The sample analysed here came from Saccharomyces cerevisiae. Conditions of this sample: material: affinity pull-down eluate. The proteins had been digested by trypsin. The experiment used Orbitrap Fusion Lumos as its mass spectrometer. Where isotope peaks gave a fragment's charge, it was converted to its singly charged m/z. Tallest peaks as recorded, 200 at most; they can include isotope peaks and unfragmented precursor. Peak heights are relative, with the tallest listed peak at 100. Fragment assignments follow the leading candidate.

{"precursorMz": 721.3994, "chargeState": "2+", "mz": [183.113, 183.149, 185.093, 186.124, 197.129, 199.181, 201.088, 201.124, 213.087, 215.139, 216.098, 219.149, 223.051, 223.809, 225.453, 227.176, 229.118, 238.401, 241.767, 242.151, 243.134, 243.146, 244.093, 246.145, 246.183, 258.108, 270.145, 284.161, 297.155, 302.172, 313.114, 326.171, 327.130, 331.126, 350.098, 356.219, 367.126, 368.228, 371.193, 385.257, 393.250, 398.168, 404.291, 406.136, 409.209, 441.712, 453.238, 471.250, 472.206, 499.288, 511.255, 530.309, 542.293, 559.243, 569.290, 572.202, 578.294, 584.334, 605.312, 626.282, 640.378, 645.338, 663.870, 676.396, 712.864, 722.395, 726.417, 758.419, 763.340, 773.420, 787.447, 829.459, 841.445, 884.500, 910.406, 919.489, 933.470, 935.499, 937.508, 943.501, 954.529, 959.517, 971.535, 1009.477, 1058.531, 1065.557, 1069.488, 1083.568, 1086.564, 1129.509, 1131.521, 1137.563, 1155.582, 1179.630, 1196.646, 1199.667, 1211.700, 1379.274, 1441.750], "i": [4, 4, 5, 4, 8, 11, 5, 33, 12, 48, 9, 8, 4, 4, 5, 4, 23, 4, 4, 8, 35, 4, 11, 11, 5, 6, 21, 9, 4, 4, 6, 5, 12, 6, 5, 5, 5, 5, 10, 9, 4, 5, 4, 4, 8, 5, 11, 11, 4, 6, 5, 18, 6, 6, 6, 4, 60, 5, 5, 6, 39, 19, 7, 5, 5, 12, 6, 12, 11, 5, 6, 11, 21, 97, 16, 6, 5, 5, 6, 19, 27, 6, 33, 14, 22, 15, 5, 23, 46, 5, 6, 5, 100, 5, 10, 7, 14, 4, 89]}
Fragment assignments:
y2 +IN 246.145
y8 971.535
y9 +D 1086.564
y10 +L 1199.667
b2 +EI 243.134
b3 +L 356.219
b4 +D 471.250
b5 +L 584.334
b8 +NKQ 954.529
b9 +E 1083.568
b9++ 542.293
b10 +L 1196.646
y2-NH3 229.118
y6-H2O 726.417
y7-NH3 841.445
b4-H2O 453.238
b8-NH3 937.508
b9-H2O 1065.557
b10-NH3 1179.630
a2 215.139
internal QEL 371.193
internal KQEL 499.288
Suggested sequence: EILDLNKQELIN (99%)
Formula: C63H108N16O22
Theoretical neutral mass: 1440.7824 Da
Matched intensity: 28%
Source protein: Acetyl-CoA carboxylase (ACC1, Q00955)
Protein positions: 1244-1255
Protein's organism: Saccharomyces cerevisiae
Neutral mass: 1440.784 Da
Specificity: one end was not made by the enzyme